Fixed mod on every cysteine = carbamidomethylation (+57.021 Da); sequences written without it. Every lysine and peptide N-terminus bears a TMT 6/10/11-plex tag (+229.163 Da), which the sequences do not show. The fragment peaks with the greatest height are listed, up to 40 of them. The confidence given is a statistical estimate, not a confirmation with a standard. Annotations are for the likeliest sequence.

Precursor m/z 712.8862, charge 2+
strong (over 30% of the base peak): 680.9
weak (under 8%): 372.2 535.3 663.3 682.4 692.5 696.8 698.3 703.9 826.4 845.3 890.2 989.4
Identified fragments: no assignments
Sequence: not identified
Precursor neutral mass: 1423.758 Da

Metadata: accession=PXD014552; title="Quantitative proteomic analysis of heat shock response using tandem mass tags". This sample is of Saccharomyces cerevisiae origin. The sample: run type: fraction series; method: TMT 2-plex, multinotch SPS-MS3, Orbitrap Fusion; fraction: fraction 6. MS2 resolution: low (0.5 m/z tolerance).